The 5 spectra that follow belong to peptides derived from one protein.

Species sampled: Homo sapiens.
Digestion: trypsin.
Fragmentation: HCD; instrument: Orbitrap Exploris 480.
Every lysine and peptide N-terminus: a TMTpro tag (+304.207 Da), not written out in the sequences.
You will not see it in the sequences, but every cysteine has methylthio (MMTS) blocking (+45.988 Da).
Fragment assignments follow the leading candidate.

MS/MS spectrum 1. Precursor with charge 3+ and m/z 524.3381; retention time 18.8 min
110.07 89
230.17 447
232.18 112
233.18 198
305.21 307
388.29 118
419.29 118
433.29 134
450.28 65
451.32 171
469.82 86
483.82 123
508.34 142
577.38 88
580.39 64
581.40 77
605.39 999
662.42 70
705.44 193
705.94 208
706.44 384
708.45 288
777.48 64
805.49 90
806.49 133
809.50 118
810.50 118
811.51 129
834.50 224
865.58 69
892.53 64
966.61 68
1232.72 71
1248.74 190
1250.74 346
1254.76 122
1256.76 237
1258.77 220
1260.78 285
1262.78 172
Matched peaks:
451.32  y1
508.34  y2
605.39  y3
706.44  y4
777.48  y5
834.50  y6
865.58  b3
433.29  b3^2
483.82  b4^2
305.21  whole tag
Call: KGATPGK
Assignment confidence: near certain, 99%
Could also be: none close

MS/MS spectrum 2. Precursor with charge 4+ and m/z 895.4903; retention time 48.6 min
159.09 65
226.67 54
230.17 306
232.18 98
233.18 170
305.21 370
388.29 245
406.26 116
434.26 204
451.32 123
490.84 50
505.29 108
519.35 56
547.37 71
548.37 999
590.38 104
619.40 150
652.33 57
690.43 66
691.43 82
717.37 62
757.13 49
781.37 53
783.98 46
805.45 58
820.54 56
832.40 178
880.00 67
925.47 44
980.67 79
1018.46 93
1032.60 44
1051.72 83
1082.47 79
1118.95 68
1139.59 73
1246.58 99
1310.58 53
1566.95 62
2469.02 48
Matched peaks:
451.32  y1
548.37  y2
980.67  y3
490.84  y3^2
1051.72  y4
619.40  y5^2
1566.95  y8
783.98  y8^2
757.13  y12^3
434.26  b1
505.29  b2
652.33  b3
781.37  b4
1082.47  b7
1310.58  b9
717.37  b4-CH4SO
832.40  b5-CH4SO
1018.46  b7-CH4SO
1246.58  b9-CH4SO
406.26  a1
690.43  internal WAK
805.45  internal DWAK
159.09  W immonium
305.21  whole tag
Call: EAM[Oxidation]EDGEIDGNKVTLDWAKPK
Assignment confidence: near certain, 99%
Could also be: none close

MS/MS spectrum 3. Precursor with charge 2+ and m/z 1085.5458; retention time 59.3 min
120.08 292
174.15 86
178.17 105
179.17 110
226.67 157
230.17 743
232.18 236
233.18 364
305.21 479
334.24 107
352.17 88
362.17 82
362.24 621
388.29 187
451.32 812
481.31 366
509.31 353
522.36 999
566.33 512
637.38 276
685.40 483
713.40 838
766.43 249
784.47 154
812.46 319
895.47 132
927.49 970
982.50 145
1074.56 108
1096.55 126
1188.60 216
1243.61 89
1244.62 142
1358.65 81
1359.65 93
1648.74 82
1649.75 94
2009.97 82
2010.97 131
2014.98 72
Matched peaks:
451.32  y1
522.36  y2
637.38  y3
766.43  y4
895.47  y5
982.50  y6
1096.55  y7
1243.61  y8
1358.65  y9
362.24  b1
509.31  b2
566.33  b3
713.40  b4
812.46  b5
927.49  b6
1074.56  b7
1188.60  b8
1648.74  b12
334.24  a1
481.31  a2
685.40  a4
784.47  a5
352.17  internal FGF
362.17  internal FVD
120.08  F immonium
305.21  whole tag
1359.65  y9 iso1
1649.75  b12 iso1
Call: GFGFVDFNSEEDAK
Assignment confidence: near certain, 99%
Could also be: none close

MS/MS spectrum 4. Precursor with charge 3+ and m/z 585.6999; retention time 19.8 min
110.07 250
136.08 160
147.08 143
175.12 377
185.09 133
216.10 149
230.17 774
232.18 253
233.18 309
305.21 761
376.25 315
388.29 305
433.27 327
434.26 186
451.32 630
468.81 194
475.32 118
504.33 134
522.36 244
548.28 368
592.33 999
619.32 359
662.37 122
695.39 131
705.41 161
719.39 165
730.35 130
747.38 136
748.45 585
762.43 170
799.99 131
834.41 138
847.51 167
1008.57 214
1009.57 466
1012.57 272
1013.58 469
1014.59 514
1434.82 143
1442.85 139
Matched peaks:
451.32  y1
522.36  y2
748.45  y4
433.27  b1
468.81  b3^2
504.33  b4^2
305.21  whole tag
Call: QKAAPEAK
Assignment confidence: near certain, 99%
Could also be: none close

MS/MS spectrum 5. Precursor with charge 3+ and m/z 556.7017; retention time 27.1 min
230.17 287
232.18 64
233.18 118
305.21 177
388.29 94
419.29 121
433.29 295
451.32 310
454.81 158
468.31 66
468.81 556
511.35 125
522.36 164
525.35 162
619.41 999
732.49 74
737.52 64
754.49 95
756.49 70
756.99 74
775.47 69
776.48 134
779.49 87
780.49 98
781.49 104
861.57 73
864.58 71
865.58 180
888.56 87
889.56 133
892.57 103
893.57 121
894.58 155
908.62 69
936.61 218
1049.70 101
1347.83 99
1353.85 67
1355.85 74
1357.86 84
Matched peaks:
451.32  y1
522.36  y2
619.41  y3
732.49  y4
737.52  b1
865.58  b3
433.29  b3^2
936.61  b4
468.81  b4^2
1049.70  b5
525.35  b5^2
908.62  a4
305.21  whole tag
Call: KGAAIPAK
Assignment confidence: near certain, 99%
Could also be: none close

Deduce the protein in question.
Nucleolin (NCL, P19338).

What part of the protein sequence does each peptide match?
KGATPGK (110-116), KGAAIPAK (125-132), QKAAPEAK (287-294), GFGFVDFNSEEDAK (611-624), EAMEDGEIDGNKVTLDWAKPK (628-648).

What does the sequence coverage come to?
Covered: 58 of 710 residues = 8%.